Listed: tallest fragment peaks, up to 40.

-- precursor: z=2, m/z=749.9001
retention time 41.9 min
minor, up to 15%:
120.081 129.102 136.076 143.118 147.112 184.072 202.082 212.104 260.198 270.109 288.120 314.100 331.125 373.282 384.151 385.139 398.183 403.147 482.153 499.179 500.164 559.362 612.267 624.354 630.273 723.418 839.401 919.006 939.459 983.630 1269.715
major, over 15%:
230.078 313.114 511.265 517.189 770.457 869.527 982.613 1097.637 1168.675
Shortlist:
1) NDTADIVPNWLLK (prob. 99%)
Modifications: none | Molecular formula: C68H107N17O21 | Share of listed intensity explained: 90% | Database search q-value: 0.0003 | From protein: Phosphoribosylaminoimidazole-succinocarboxamide synthase (purC, F0REJ8) | Location: 68-80 | Neutral mass: 1497.786 Da | Peptide ends: one end was not made by the enzyme
Fragment assignments:
ion	m/z
y1	147.112
y2	260.198
y3	373.282
y4	559.362
y6	770.457
y7	869.527
y8	982.613
y9	1097.637
y10	1168.675
y11	1269.715
b2	230.078
b3	331.125
b5	517.189
b6	630.273
y1-H2O	129.102
b3-H2O	313.114
b3-NH3	314.100
b4-H2O	384.151
b4-NH3	385.139
b5-H2O	499.179
b5-NH3	500.164
b6-H2O	612.267
a2	202.082
int PN	212.104
int DTA-H2O	270.109
int DTA	288.120
int PNW	398.183
int DTAD	403.147
int PNWL	511.265
int PNWLL	624.354

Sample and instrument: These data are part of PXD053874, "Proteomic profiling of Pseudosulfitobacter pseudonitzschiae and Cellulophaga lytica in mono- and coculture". Organisms in this study: Cellulophaga lytica and Pseudosulfitobacter pseudonitzschiae. Recorded for this sample: material: cells from agar colonies; medium: RMAR agar (1.2% agar). Cleavage enzyme: trypsin. For these measurements the instrument was Orbitrap Exploris 480 and fragmentation was done by HCD.